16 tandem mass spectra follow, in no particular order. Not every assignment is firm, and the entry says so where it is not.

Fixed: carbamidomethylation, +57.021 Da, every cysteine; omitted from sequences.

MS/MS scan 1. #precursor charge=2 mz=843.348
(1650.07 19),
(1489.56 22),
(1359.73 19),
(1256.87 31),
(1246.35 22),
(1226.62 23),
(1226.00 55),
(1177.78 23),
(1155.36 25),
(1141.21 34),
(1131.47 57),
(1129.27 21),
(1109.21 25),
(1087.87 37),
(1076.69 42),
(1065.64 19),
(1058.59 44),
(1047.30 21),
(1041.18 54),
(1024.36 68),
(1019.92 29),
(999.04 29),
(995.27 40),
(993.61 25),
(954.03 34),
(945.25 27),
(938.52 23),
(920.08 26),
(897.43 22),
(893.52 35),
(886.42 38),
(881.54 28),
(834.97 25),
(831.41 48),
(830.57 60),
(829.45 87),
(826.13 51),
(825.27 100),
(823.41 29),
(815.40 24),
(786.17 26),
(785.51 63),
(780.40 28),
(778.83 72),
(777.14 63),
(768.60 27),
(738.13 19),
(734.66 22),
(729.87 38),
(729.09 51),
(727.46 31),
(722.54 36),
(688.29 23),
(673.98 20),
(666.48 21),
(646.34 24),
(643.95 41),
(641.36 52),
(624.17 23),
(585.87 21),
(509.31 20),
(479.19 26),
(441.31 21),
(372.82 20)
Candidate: unknown

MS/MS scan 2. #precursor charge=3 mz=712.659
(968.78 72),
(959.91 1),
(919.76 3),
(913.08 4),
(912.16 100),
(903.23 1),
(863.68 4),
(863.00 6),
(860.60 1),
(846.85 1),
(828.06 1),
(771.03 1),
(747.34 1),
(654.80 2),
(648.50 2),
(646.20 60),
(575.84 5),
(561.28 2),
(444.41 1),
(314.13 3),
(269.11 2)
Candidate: not identified

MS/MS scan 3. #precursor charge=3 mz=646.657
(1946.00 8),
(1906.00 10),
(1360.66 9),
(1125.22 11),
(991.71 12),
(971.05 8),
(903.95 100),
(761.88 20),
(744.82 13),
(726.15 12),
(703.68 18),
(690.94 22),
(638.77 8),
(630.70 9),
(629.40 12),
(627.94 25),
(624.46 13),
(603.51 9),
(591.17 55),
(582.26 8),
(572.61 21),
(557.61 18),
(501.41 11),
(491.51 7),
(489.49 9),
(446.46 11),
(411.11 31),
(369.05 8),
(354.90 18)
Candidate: unassigned

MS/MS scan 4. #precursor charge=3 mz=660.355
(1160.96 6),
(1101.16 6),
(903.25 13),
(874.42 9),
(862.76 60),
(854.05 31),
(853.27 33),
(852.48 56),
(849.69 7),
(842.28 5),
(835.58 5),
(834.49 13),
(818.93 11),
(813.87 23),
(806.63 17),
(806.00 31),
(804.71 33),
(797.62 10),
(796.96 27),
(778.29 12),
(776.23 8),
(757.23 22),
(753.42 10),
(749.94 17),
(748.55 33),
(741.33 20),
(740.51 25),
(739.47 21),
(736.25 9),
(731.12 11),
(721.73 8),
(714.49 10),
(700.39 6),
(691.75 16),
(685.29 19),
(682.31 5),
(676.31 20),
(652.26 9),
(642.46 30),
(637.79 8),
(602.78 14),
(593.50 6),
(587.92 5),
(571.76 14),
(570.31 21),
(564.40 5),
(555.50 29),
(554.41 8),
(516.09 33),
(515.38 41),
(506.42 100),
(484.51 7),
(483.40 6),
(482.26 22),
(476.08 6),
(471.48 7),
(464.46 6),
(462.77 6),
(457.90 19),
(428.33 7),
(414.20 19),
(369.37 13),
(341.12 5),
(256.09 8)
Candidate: unassigned

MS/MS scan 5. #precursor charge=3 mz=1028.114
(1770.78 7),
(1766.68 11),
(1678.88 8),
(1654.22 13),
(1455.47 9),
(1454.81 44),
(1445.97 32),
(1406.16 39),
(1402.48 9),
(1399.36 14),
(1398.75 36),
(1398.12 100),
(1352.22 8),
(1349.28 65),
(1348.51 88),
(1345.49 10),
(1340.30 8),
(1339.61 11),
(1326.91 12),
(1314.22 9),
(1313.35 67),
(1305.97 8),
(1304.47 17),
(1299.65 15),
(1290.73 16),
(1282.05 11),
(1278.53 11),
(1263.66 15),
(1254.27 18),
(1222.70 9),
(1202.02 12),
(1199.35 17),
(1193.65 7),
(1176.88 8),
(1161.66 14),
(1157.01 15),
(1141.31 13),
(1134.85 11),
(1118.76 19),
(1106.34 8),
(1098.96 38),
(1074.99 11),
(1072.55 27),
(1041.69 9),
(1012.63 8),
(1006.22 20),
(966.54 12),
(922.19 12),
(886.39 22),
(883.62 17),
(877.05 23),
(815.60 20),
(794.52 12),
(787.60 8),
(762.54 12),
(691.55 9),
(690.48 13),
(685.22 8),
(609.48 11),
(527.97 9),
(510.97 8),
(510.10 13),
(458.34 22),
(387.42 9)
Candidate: KTAEPEEAEAS[Phospho]EEAAEEEADAEEVAVLR [toss-up, 55%] or KT[Phospho]AEPEEAEASEEAAEEEADAEEVAVLR [toss-up, 40%]
Same sequence; the site is what is uncertain.
Fragment matches for the first candidate: [(387.42, "y3"), (458.34, "y4"), (815.60, "y7"), (877.05, "b16^2"), (886.39, "y8"), (1006.22, "b18^2"), (1041.69, "b19^2"), (1072.55, "y10"), (1098.96, "b20^2"), (1134.85, "b21^2"), (1199.35, "b22^2"), (1263.66, "b23^2"), (1278.53, "y23^2"), (1299.65, "b25-H3PO4^2"), (1313.35, "b24^2"), (1326.91, "y24^2"), (1339.61, "b25-H2O^2"), (1348.51, "b25^2"), (1398.12, "b26^2"), (1445.97, "b27-H2O^2 or b27-NH3^2"), (1454.81, "b27^2")]

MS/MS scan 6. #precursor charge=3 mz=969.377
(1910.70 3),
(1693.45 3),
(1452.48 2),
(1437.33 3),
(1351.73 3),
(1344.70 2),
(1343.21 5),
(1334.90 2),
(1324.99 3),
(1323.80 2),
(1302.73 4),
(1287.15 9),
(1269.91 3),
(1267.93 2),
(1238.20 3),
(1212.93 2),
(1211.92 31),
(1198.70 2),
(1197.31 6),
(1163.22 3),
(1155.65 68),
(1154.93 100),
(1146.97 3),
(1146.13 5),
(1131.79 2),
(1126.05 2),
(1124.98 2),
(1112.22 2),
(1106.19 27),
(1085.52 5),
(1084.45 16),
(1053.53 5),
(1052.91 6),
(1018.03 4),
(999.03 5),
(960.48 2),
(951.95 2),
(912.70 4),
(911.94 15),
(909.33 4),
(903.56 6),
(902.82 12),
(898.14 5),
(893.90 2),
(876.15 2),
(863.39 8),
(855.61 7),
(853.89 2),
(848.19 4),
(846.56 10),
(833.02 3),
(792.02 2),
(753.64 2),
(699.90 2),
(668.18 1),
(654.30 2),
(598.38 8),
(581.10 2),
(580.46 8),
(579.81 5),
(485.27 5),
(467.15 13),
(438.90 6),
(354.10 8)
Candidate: unassigned

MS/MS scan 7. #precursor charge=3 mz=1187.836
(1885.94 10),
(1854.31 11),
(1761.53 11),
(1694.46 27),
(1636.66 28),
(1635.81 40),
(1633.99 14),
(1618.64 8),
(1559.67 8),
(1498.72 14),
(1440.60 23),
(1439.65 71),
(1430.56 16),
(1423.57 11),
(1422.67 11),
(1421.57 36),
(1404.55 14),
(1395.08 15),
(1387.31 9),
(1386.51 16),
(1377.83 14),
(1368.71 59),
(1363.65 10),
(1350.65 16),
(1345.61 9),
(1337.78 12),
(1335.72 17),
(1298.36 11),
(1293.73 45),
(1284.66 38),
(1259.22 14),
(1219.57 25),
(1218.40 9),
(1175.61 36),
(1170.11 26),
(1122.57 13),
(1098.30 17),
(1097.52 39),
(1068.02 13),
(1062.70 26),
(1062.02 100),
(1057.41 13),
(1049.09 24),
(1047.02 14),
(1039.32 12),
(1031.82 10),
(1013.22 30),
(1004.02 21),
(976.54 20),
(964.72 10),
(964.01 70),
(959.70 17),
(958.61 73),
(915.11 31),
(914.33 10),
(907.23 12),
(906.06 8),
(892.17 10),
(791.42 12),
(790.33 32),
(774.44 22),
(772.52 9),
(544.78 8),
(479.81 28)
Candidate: unassigned

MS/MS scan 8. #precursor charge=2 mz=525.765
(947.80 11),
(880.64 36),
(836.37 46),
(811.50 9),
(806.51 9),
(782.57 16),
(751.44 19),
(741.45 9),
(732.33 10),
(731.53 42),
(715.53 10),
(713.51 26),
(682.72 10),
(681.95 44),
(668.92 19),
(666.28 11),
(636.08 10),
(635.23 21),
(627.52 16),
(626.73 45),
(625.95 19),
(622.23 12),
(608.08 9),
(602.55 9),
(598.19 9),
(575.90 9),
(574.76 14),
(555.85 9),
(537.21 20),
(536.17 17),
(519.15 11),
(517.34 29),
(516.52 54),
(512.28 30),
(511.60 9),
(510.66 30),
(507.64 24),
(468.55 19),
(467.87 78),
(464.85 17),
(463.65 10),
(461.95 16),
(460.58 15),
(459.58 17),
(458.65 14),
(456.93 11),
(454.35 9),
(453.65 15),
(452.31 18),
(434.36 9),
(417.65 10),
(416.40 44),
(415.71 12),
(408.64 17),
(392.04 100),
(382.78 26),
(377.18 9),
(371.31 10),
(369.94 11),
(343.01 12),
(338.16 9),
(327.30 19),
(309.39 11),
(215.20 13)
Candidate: GLS[Phospho]SPLPATK [likely, 80%] or GLSS[Phospho]PLPATK [long shot, 5%] or something unlisted [long shot, 15%]
Same sequence; the site is what is uncertain.
Fragment matches for the first candidate: [(327.30, "b4-H3PO4"), (338.16, "b3"), (392.04, "y8-H3PO4^2"), (416.40, "y4"), (516.52, "prec-H2O^2"), (626.73, "y6"), (713.51, "y7"), (782.57, "y8-H3PO4"), (806.51, "b9-H3PO4"), (880.64, "y8")]

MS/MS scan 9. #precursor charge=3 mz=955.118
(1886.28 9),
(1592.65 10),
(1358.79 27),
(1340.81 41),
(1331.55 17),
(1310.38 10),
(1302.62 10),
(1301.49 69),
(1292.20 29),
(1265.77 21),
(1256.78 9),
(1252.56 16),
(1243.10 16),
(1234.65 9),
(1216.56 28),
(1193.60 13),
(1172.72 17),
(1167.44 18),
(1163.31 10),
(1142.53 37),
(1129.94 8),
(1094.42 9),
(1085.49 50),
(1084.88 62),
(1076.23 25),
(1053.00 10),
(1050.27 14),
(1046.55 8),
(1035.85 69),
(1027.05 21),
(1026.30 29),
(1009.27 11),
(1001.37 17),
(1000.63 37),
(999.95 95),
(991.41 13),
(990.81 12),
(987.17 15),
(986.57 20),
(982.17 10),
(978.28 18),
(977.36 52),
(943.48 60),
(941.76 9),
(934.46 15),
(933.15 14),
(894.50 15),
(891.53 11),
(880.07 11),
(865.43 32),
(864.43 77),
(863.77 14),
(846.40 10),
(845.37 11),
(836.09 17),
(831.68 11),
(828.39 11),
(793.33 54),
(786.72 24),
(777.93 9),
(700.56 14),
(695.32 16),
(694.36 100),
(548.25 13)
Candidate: not identified

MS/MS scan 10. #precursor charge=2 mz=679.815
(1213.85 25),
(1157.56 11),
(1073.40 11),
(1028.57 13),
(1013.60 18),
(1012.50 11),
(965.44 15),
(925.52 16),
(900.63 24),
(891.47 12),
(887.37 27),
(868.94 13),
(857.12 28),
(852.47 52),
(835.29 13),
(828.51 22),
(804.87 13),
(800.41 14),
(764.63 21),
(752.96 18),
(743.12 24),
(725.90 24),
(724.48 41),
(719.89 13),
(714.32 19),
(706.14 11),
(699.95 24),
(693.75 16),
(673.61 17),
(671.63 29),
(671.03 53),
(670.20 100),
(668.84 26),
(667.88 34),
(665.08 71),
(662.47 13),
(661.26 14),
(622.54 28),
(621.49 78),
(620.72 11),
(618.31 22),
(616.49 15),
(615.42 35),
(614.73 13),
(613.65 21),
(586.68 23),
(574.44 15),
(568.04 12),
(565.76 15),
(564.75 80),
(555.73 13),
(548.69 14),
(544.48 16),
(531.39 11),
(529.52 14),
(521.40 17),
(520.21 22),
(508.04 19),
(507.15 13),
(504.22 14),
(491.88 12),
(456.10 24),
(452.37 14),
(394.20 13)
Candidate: not identified

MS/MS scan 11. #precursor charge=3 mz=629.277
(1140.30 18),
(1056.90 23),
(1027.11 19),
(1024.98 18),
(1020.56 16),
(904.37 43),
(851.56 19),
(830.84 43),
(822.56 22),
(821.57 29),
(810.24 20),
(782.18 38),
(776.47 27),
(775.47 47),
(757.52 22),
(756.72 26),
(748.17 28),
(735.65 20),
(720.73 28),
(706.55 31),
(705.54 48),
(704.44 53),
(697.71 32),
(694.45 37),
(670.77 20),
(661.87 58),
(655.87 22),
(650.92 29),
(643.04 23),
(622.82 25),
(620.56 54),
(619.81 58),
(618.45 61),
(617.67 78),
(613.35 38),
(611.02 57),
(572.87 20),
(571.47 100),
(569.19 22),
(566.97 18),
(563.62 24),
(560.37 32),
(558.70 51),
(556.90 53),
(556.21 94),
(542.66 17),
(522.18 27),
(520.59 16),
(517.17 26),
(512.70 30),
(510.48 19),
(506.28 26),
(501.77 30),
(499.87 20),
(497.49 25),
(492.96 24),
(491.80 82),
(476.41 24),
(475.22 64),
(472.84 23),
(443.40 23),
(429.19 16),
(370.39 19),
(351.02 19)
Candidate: none found

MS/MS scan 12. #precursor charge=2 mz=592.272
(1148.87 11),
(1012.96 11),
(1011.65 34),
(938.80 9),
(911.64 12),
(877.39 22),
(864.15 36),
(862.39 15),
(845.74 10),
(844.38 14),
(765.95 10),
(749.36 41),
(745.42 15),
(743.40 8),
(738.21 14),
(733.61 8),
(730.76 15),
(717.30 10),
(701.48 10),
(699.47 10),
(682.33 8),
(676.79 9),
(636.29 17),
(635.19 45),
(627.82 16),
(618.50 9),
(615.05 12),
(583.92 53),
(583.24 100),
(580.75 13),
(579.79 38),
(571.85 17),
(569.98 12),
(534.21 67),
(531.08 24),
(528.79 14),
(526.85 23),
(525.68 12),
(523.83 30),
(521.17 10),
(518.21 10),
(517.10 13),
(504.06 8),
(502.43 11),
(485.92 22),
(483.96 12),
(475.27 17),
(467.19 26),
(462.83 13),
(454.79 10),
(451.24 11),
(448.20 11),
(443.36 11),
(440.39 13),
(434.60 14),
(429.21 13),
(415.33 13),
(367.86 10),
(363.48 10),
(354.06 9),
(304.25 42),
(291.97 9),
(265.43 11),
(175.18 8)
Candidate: ATFDNPAYER [near certain, 98%]
Modified residues: none
Intensity explained: 33%
Backbone bonds with an ion: 7 of 9
Fragment matches: [(175.18, "y1"), (304.25, "y2"), (467.19, "y3"), (521.17, "y4-NH3 or a5"), (583.24, "prec-H2O^2"), (635.19, "y5"), (636.29, "y5+i"), (717.30, "b7"), (749.36, "y6"), (862.39, "b8-H2O"), (864.15, "y7"), (1011.65, "y8")]

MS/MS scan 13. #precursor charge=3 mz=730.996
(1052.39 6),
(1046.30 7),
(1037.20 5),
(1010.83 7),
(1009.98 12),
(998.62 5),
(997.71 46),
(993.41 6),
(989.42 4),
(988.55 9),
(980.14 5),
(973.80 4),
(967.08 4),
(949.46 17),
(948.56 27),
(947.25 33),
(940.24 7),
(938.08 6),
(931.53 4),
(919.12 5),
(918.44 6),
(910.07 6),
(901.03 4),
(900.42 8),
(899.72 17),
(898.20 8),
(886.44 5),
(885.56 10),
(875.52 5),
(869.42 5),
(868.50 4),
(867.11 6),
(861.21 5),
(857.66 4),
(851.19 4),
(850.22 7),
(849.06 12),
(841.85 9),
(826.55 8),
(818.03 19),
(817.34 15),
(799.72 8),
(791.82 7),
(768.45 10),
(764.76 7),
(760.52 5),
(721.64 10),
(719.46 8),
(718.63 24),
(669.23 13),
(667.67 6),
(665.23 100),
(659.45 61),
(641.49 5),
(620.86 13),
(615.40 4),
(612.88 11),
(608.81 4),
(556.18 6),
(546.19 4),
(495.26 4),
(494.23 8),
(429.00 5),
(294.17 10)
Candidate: no peptide assigned

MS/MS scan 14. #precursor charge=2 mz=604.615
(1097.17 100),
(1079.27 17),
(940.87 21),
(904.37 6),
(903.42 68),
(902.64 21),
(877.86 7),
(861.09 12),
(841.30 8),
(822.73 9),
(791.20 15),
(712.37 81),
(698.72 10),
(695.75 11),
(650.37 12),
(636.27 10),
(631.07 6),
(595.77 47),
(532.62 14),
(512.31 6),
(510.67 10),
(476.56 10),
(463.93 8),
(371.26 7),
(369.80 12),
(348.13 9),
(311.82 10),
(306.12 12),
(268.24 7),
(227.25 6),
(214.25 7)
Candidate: no peptide assigned

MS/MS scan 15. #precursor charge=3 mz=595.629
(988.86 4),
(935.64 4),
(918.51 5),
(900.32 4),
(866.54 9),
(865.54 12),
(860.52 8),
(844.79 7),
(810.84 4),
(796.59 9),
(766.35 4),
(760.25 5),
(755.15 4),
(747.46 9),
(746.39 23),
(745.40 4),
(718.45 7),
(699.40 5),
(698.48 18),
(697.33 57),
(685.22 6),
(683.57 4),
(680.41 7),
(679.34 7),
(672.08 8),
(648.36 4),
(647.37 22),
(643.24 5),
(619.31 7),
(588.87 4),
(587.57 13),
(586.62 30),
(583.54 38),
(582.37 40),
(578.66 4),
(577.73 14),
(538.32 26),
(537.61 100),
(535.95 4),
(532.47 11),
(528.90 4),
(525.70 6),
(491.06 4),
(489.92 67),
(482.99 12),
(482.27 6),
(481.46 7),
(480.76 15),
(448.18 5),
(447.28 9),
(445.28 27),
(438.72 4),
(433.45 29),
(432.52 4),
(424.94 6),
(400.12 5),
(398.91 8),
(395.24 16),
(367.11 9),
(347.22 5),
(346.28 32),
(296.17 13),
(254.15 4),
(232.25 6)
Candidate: no confident match

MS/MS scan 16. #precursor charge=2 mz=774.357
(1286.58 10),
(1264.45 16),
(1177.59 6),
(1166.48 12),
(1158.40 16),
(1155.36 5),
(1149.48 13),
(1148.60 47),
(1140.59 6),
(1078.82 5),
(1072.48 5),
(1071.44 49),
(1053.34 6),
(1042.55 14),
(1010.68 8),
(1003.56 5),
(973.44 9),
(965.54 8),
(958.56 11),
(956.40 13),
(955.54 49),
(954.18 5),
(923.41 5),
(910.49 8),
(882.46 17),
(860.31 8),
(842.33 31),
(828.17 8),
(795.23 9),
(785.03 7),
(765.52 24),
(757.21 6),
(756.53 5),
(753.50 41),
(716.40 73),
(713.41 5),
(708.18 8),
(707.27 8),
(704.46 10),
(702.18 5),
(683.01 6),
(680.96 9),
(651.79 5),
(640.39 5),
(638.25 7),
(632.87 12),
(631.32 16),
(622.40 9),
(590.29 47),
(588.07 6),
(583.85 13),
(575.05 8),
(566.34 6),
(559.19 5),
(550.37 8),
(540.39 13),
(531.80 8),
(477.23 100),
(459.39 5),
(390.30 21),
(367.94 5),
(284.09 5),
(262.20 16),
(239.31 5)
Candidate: unidentified

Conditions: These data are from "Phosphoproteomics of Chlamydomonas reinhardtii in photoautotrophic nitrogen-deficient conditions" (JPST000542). The study asks which phosphorylation events depend on the kinase TAR1 in Chlamydomonas reinhardtii under photoautotrophic nitrogen-deficient conditions with air containing 5% CO2. Wild type, the tar1-1 mutant and a third line (C1, probably a complemented line) were sampled at 0, 0.5 and 6 h, with four replicates each, for phosphoproteomics. Digestion of the proteins employed trypsin. Instrument = LTQ Orbitrap. Low-resolution MS/MS; allow 0.5 m/z on fragment masses.